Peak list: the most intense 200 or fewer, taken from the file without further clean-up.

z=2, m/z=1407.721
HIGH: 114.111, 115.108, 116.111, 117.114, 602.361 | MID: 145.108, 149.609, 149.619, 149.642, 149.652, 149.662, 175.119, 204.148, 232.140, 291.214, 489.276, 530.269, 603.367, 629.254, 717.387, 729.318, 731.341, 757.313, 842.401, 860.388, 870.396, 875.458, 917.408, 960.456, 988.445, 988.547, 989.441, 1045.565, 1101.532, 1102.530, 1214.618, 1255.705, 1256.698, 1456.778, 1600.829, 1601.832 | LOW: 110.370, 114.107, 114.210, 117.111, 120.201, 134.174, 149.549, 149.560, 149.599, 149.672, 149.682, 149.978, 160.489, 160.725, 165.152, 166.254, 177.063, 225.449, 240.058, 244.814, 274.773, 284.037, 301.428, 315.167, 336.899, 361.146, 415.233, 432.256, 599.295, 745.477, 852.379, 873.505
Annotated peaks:
175.119,y1 +R
432.256,y4 +GSI
489.276,y5 +G
602.361,y6 +I
717.387,y7 +D
875.458,y9 +GT
988.547,y10 +L
1045.565,y11 +G
1255.705,y13 +PL
1456.778,y16 +GGS
1600.829,y18 +GS
232.140,b1 +(+144.10)-S
530.269,b5
731.341,b8 +SGG
860.388,b9 +E
917.408,b10 +G
988.445,b11 +A
1101.532,b12 +L
1214.618,b13 +I
415.233,y4-NH3
599.295,b6-H2O
204.148,a1
960.456,a11
315.167,int. IGSG
145.108,whole tag
114.107,reporter
114.111,reporter
115.108,reporter
116.111,reporter
117.111,reporter
117.114,reporter
603.367,y6 M+1
989.441,b11 M+1
1102.530,b12 M+1
1256.698,y13 M+1
1601.832,y18 M+1
Best candidate: (+144.10)-SPGGSSGGEGALIGSGGSPLGLGTDIGGSIR
Match confidence: 99%
Mods: an iTRAQ 4-plex tag on the N-terminus
Theoretical neutral mass: 2813.4277 Da
Share of listed intensity explained: 68%
Protein: Fatty-acid amide hydrolase 1 (Faah, O08914)
Residues the ladder does not order: P2-S5, S6-G8, G14-S15, G16-S18, P19-L20, G23-T24, G28-I30

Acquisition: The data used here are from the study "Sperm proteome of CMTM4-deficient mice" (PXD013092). The specimen is from Mus musculus. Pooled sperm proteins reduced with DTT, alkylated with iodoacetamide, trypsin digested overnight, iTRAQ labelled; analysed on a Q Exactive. Experimental condition: material: sperm; itraq mix: Cmtm4 knockout and wild type. Protein cleavage by trypsin. Instrument of acquisition: Q Exactive.